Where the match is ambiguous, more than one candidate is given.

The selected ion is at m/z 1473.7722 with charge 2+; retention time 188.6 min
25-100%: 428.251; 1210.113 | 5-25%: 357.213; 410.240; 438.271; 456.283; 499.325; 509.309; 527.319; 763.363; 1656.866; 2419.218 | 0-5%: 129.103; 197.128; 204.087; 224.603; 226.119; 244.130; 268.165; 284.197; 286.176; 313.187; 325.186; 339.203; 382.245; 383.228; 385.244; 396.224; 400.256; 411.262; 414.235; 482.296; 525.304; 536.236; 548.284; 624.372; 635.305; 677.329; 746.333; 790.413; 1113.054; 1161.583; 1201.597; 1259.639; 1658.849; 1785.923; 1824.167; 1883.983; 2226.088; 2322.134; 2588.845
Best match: AATLAVPPPEDVQPSAQQLELLELEMR at M+1
Match confidence: 90%
Runners-up: none in contention
Mods: none
Calculated monoisotopic mass: 2944.5216 Da
Share of listed intensity explained: 82%
Species: Homo sapiens
Precursor neutral mass: 2945.530 Da (M+1 peak)
Residues the ladder does not order: A1-T3, P9-D11, V12-Q13, P14-L21, L24-R27
Peak identities: 197.128 = internal VP; 226.119 = b3-H2O; 244.130 = b3; 268.165 = internal AVP; 284.197 = internal LAV; 286.176 = internal ATL; 325.186 = internal VQP; 339.203 = b4-H2O; 357.213 = b4; 385.244 = internal TLAV; 400.256 = a5; 410.240 = b5-H2O; 428.251 = b5; 499.325 = a6; 509.309 = b6-H2O; 527.319 = b6; 536.236 = internal PPPED; 548.284 = y4; 624.372 = b7; 635.305 = internal PPPEDV; 677.329 = y5; 790.413 = y6; 1113.054 = y19++; 1161.583 = y20++; 1201.597 = y21-NH3++; 1210.113 = y21++; 1259.639 = y22++; 1656.866 = y14; 1883.983 = y16; 2419.218 = y21

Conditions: Origin (species): Homo sapiens. The sample: material: cells; strain: 143B.TK- and its rho0 derivative (mixed); method: SILAC labelling, Q Exactive; silac mix: rho0 cells versus parental 143B.TK- cells. Enzymatic digestion was performed using trypsin. The fragmentation method was HCD.